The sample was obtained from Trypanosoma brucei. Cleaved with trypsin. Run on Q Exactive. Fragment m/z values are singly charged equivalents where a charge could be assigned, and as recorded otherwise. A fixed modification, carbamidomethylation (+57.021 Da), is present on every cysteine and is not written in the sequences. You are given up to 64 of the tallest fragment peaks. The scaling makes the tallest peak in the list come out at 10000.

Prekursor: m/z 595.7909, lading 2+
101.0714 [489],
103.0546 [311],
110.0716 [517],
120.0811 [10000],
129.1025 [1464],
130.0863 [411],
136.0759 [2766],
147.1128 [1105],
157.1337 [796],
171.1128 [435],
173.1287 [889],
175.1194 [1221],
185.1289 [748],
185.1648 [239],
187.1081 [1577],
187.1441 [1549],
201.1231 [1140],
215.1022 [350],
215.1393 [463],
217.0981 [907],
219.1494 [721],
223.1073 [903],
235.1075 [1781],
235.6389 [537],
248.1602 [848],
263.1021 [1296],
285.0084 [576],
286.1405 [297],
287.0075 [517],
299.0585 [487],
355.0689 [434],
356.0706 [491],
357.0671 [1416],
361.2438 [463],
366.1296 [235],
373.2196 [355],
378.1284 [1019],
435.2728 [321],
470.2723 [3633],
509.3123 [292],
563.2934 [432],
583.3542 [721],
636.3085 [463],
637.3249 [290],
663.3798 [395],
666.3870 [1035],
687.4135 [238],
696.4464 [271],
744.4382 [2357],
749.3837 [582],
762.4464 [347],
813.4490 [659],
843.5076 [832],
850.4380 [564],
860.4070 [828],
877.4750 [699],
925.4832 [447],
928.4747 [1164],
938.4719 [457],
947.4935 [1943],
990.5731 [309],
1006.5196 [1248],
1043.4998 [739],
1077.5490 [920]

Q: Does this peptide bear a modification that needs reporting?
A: Modifications to report: none.

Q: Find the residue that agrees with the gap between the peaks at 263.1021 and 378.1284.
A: With a residue mass of 115.0269, aspartate (D) matches the gap of 115.0263.

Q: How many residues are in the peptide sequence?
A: 10 residues in total.

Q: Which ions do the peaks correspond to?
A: 147.1128 (y1), 248.1602 (y2), 361.2438 (y3), 666.3870 (y6), 813.4490 (y7), 928.4747 (y8), 1043.4998 (y9), 263.1021 (b2), 378.1284 (b3), 129.1025 (y1-H2O), 130.0863 (y1-NH3), 235.1075 (a2), 120.0811 (immonium F)

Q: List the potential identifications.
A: FDDFGTFITK
Conf.: firm, 99%
Not ruled out: none

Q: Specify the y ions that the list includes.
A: y1, y2, y3, y6, y7, y8 and y9.